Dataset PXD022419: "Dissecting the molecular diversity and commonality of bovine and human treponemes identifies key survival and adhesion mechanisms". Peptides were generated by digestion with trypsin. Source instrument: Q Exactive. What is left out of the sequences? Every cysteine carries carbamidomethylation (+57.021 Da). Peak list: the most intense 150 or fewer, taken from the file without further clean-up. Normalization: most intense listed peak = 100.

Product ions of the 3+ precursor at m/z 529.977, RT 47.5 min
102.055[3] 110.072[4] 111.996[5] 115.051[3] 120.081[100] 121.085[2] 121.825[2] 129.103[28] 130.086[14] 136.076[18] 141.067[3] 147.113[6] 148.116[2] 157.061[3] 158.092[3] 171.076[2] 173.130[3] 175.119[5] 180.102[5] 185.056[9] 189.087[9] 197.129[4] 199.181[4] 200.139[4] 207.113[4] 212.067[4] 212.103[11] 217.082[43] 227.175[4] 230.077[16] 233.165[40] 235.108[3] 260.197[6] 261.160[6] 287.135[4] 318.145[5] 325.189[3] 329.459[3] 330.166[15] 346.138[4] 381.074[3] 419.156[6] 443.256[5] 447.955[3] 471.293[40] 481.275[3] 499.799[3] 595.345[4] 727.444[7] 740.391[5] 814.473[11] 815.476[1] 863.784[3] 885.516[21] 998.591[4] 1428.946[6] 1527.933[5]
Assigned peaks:
ion	m/z
y1 +K	147.113
y2 +I	260.197
y4 +PN	471.293
y7 +GAK	727.444
y8 +S	814.473
y9 +A	885.516
y9^2	443.256
y10 +L	998.591
y10^2	499.799
b2 +LF	261.160
y1-H2O	129.103
y1-NH3	130.086
a2	233.165
internal SE-CO	189.087
internal LL-CO	199.181
internal AK	200.139
internal FS-CO	207.113
internal PN	212.103
internal SE	217.082
internal LL	227.175
internal FS	235.108
internal ASGA	287.135
internal PNI	325.189
internal SEL	330.166
immonium E	102.055
immonium F	120.081
immonium F M+1	121.085
y1 M+1	148.116
y8 M+1	815.476
Suggested sequence: LFSELLASGAKPNIK
Confidence in the match: 0.99
Mods: none; Molecular formula: C73H122N18O21; Theoretical neutral mass: 1586.9032 Da; Matched intensity: 74%; Bonds covered: 8 of 14; From protein: Ankyrin repeat-containing protein (TPE_0240, S6A2J8); Observed mass: 1586.909 Da